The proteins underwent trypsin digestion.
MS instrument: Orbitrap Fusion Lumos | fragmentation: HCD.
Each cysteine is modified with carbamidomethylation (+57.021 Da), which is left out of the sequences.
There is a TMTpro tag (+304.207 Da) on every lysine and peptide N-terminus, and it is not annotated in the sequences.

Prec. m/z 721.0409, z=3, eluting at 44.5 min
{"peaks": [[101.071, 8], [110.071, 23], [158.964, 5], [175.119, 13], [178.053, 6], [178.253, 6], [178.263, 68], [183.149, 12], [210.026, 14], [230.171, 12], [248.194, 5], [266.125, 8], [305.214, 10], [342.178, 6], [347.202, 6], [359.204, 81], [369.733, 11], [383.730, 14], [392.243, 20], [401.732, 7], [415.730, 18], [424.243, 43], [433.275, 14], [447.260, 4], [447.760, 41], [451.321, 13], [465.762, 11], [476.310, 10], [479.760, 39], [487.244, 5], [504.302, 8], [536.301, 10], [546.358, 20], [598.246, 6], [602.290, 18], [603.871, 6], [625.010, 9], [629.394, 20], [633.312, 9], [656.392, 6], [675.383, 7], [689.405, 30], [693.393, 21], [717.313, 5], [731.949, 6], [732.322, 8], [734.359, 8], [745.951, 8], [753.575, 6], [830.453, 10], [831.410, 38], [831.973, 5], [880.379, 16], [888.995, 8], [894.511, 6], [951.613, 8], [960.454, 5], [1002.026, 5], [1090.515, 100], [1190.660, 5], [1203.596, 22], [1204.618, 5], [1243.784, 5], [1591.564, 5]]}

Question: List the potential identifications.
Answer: QLM(ox)HQLPIYDQDPSR [confident, 99%]

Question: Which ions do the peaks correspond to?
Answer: 101.07: imm Q | 110.07: imm H | 175.12: y1 | 266.13: int HQ | 305.21: intact tag | 342.18: y3-NH3 | 359.20: y3 | 415.73: b4++ | 433.28: b1 | 479.76: b5++ | 536.30: b6++ | 546.36: b2 | 602.29: y5 | 629.39: b3-CH4SO | 675.38: b3-H2O | 693.39: b3 | 717.31: y6 | 732.32: int PIYDQD | 830.45: b4 | 880.38: y7 | 894.51: b5-CH4SO | 1090.52: y9 | 1203.60: y10